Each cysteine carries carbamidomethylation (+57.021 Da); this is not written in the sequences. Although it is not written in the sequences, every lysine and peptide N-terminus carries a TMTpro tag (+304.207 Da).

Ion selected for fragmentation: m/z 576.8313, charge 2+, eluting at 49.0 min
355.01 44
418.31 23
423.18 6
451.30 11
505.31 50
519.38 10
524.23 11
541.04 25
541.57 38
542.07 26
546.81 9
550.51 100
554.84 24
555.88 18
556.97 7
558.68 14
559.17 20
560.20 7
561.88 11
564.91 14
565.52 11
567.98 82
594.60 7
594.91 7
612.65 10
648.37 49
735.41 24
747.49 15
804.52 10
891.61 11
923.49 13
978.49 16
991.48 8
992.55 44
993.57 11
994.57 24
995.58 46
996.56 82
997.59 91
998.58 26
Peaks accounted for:
418.31,b1
505.31,y5
519.38,b2
567.98,prec-H2O++
648.37,b3
735.41,y7
747.49,b4
804.52,b5
891.61,b6
978.49,b7
Proposed peptides:
  LTEVGSSR (prob. 99%)
Theoretical neutral mass: 1151.6471 Da
Precursor error: +0.8 ppm
Share of listed intensity explained: 28%
Bond coverage: 7 of 7
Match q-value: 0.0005
Protein match: beta-N-acetylhexosaminidase (KY5_3101c, A0A291Q8U4)
Residues: 191-198
Taxon: Streptomyces formicae
Order not shown by the fragments: none

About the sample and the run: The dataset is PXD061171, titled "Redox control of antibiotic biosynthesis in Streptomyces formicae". Sample organism: Streptomyces formicae. Sample conditions: material: whole-cell biomass; medium: SFM agar; time: 5 days growth. The digestion used trypsin. Spectra were recorded on Orbitrap Eclipse using CID fragmentation. Fragments were measured at unit resolution, so match them within 0.5 m/z.